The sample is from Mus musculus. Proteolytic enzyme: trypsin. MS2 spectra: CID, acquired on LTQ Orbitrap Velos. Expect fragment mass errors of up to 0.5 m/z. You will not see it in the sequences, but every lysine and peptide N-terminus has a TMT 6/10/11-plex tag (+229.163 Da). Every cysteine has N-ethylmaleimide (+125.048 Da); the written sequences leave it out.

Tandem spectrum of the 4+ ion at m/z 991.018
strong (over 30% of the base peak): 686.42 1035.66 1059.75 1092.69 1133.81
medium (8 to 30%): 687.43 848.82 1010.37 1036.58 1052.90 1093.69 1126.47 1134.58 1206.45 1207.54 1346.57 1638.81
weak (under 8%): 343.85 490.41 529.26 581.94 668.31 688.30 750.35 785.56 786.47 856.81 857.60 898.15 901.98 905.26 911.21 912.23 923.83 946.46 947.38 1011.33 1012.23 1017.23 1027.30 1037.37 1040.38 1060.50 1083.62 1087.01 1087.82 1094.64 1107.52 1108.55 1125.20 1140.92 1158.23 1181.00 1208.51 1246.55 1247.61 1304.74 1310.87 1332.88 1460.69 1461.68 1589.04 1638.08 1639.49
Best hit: DALPEYSTFDVNMKPVPQEACQEVPVNK (99%)
PTMs: only the fixed ones | Chemical formula: C168[13C]12H281N38[15N]3O54S2 | Share of listed intensity explained: 45% | Backbone bonds with an ion: 9 of 27 | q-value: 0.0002 | Observed mass: 3960.043 Da | Order not fixed by the main ion series: A2-L3, P4-K14, P15-V16, P17-E19, C21-E23, P25-V26, N27-K28
Peak labels:
* 1035.66 = b14(2+)
* 1133.81 = b16(2+)
* 686.42 = y4
* 687.43 = y4 isotope
* 1206.45 = y27(3+)
* 1346.57 = b20(2+)
* 848.82 = y12(2+)
* 946.46 = y14(2+)
* 785.56 = y5
* 1589.04 = b23(2+)
* 490.41 = y2
* 786.47 = y5 isotope
* 343.85 = y4(2+)
* 1310.87 = b19(2+)
* 529.26 = b3